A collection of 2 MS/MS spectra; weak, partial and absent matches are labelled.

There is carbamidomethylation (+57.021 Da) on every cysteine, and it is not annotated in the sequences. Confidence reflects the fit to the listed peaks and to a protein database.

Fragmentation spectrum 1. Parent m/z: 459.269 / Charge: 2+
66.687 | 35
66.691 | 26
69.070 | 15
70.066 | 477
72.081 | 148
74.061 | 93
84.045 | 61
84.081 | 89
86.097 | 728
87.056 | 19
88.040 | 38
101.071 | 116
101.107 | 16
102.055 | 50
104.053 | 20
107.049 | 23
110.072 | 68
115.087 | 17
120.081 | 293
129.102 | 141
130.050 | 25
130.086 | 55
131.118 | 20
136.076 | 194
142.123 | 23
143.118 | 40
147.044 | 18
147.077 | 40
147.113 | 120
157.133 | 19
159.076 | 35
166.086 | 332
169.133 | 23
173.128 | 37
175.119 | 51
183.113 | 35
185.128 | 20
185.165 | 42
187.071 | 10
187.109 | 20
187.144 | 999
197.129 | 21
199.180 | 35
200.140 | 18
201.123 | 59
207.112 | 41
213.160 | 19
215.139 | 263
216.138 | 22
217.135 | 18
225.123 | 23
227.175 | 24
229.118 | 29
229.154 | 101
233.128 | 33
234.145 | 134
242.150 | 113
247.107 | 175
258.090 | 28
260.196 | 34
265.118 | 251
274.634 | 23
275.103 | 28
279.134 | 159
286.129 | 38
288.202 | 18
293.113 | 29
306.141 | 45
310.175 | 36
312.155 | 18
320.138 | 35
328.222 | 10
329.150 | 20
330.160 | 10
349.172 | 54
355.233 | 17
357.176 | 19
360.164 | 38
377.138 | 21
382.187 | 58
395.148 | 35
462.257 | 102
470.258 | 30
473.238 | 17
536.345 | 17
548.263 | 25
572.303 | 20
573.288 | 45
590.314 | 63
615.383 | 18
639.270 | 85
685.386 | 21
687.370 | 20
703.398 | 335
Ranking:
#1 TILQLDSK (confidence 50%)
#2 TIIQLDSK (confidence 50%)
Mass alone cannot separate the I and L versions.
Interpreted peaks (first sequence):
187.144  a(2)
86.097  imm(L/I)
703.398  y(6)
215.139  b(2)
129.102  y(1)-H2O
234.145  y(2)
147.113  y(1)
101.071  imm(Q)
242.150  int(LQ)
462.257  y(4)
74.061  a(1)
84.081  imm(K-NH3)
590.314  y(5)
84.045  imm(Q-NH3)
201.123  int(LD-CO)
130.086  y(1)-NH3
349.172  y(3)
573.288  y(5)-NH3
88.040  imm(D)
199.180  int(IL-CO)
470.258  int(LQLD)
229.118  int(LD)
227.175  int(IL)
685.386  y(6)-H2O
197.129  b(2)-H2O
572.303  y(5)-H2O
357.176  int(QLD)
355.233  int(ILQ)
101.107  imm(K)
328.222  b(3)

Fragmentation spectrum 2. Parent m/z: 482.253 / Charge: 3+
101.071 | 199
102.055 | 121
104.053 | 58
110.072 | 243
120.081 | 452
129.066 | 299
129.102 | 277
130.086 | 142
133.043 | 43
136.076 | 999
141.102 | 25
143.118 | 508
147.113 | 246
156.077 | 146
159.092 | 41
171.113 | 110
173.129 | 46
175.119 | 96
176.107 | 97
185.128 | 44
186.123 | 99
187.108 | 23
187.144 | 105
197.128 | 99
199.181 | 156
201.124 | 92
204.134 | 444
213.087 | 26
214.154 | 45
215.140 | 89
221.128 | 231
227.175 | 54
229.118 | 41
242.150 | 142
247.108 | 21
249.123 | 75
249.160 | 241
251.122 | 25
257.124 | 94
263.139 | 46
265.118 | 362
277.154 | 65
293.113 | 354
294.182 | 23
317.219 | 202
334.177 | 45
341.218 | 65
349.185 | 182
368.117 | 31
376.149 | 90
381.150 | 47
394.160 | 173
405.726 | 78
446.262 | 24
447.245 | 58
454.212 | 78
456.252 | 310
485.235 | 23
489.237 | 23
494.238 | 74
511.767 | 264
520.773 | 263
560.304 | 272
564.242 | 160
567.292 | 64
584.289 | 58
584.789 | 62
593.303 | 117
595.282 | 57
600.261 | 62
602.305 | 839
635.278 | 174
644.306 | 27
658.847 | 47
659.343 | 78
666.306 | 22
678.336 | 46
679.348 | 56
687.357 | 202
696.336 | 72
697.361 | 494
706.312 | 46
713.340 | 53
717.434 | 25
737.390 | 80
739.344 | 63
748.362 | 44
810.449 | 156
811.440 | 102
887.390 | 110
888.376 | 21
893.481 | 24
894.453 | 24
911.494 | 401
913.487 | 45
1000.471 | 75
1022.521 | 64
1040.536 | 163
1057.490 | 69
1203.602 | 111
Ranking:
#1 AGIYETLHNELGK (confidence 65%)
#2 AGIYETLHNEIGK (confidence 35%)
Mass alone cannot separate the I and L versions.
Interpreted peaks (first sequence):
136.076  imm(Y)
602.305  y(10)++
143.118  int(GI-CO)
697.361  y(6)
204.134  y(2)
911.494  y(8)
265.118  int(YE-CO)
293.113  int(YE)
456.252  y(8)++
129.066  b(2)
129.102  y(1)-H2O
560.304  y(5)
511.767  y(9)-H2O++
520.773  y(9)++
147.113  y(1)
110.072  imm(H)
249.160  int(IY-CO)
317.219  y(3)
687.357  y(12)++
101.071  a(2)
349.185  y(6)++
394.160  int(YET)
1040.536  y(9)
810.449  y(7)
242.150  b(3)
130.086  y(1)-NH3
102.055  imm(E)
593.303  y(10)-H2O++
1203.602  y(10)
171.113  int(GI)
187.144  int(TL-CO)
186.123  y(2)-H2O
197.128  int(TL-H2O)
376.149  int(YET-H2O)
215.140  int(TL)
405.726  y(7)++
494.238  int(LHNE)
277.154  int(IY)
1022.521  y(9)-H2O
447.245  y(8)-H2O++
679.348  y(6)-H2O
658.847  y(11)++
381.150  int(HNE)
214.154  a(3)
334.177  int(GIY)
446.262  y(4)
893.481  y(8)-H2O
187.108  y(2)-NH3

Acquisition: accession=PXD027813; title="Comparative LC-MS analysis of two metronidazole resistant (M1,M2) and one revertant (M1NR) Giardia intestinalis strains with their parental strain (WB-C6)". Species sampled: Giardia lamblia ATCC 50803. Conditions of this sample: material: trophozoite cells; medium: TYI-S-33; strain: WB-C6; genotype: parental, metronidazole sensitive. The peptides come from proteins digested with trypsin. Setup: Q Exactive Plus, HCD.